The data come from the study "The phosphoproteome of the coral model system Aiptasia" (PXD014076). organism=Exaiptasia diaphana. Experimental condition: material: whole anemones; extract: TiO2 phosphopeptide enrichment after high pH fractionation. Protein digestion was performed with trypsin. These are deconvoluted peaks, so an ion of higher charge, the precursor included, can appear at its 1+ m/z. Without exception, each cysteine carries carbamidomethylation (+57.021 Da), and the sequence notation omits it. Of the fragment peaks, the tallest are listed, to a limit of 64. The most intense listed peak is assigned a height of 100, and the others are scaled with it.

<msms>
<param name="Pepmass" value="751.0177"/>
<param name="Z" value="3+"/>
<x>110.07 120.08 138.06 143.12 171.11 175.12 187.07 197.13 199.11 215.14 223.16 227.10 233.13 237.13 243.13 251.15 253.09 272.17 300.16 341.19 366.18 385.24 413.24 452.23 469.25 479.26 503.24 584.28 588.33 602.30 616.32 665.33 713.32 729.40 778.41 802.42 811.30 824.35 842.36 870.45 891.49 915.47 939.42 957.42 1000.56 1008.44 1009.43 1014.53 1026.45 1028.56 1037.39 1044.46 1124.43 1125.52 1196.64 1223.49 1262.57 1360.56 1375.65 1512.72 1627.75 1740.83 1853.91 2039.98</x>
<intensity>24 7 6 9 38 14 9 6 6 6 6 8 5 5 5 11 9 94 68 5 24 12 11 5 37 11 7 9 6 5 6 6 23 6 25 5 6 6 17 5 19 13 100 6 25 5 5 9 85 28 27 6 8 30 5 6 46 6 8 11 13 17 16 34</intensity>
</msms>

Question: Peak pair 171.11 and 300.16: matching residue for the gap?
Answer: Delta = 129.05; match: glutamate (E) (residue mass 129.04).

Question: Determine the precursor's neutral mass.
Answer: Computed: 2250.031 Da. Method: (m/z − 1.00728) × 3.

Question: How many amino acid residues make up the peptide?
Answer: The peptide is 19 residues long.

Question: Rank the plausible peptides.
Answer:
#1 LGEIIDHLHVSPEEDQS(ph)PR (0.99)

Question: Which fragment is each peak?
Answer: Imm-H at 110.07 | a(2) at 143.12 | b(2) at 171.11 | y(1) at 175.12 | int. GE at 187.07 | int. PE-CO at 199.11 | int. EI-CO at 215.14 | int. HL-CO at 223.16 | int. PE at 227.10 | int. HV at 237.13 | int. EI at 243.13 | int. HL at 251.15 | int. DH at 253.09 | y(2) at 272.17 | b(3) at 300.16 | y(3)-H3PO4 at 341.19 | int. IDH at 366.18 | a(4) at 385.24 | b(4) at 413.24 | y(4)-H3PO4 at 469.25 | int. IIDH at 479.26 | int. DHLH at 503.24 | y(5)-H3PO4 at 584.28 | y(6)-H3PO4 at 713.32 | b(7) at 778.41 | y(6) at 811.30 | y(7)-H3PO4 at 842.36 | b(8) at 891.49 | y(8)-H3PO4 at 939.42 | a(9) at 1000.56 | y(9)-H3PO4 at 1026.45 | b(9) at 1028.56 | y(8) at 1037.39 | y(9) at 1124.43 | y(10)-H3PO4 at 1125.52 | b(11)-H2O at 1196.64 | y(10) at 1223.49 | y(11)-H3PO4 at 1262.57 | y(11) at 1360.56 | y(12)-H3PO4 at 1375.65 | y(13)-H3PO4 at 1512.72 | y(14)-H3PO4 at 1627.75 | y(15)-H3PO4 at 1740.83 | y(16)-H3PO4 at 1853.91 | y(18)-H3PO4 at 2039.98

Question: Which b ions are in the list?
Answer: b2, b3, b4, b7, b8 and b9.

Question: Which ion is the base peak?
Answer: m/z 939.42 is due to y(8)-H3PO4, that is, the last 8 residues (PEEDQSPR), charge 1+ after loss of phosphoric acid.

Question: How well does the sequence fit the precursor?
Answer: -0.2 ppm, based on a calculated m/z of 751.0179.